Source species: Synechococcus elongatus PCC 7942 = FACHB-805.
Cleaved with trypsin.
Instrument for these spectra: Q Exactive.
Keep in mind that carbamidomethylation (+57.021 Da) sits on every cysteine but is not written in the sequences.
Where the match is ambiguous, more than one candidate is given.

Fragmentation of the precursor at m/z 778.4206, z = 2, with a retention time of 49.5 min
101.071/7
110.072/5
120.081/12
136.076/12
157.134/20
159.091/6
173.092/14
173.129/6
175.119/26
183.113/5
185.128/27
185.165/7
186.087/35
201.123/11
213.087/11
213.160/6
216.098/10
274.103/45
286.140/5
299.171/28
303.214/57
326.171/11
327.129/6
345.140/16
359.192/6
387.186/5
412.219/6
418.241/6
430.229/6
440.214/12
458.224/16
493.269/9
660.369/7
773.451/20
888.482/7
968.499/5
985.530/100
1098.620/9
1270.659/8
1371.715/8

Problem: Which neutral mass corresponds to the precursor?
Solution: 1554.827 Da [(m/z − 1.00728) × 2].

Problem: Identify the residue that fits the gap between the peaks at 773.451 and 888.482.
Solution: Difference 115.031, in line with aspartate (D) (residue mass 115.027).

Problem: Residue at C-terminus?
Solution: R, arginine.

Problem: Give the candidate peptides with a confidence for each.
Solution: IATGDIPDILEDKR (prob. 99%)

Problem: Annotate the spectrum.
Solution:
m/z 175.119: y1 +R
m/z 303.214: y2 +K
m/z 418.241: y3 +D
m/z 660.369: y5 +LE
m/z 773.451: y6 +I
m/z 888.482: y7 +D
m/z 985.530: y8 +P
m/z 493.269: y8++
m/z 1098.620: y9 +I
m/z 1270.659: y11 +GD
m/z 1371.715: y12 +T
m/z 185.128: b2 +IA
m/z 458.224: b5 +TGD
m/z 968.499: y8-NH3
m/z 440.214: b5-H2O
m/z 157.134: a2
m/z 430.229: a5
m/z 173.092: internal AT
m/z 213.087: internal PD
m/z 274.103: internal TGD
m/z 286.140: internal GDI
m/z 326.171: internal DIP
m/z 345.140: internal ATGD
m/z 387.186: internal TGDI

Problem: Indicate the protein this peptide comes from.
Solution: ATPase (Synpcc7942_0260, Q31RM7), residues 224 to 237; it is shared, with other genes numbering 1.

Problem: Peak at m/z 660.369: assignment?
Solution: At m/z 660.369: y5, corresponding to the last 5 residues (LEDKR), charge 1+.

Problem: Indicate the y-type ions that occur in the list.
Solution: y1, y2, y3, y5, y6, y7, y8, y9, y11 and y12.

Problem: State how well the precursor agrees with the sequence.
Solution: From the calculated m/z, 778.4199, an error of +0.8 ppm follows.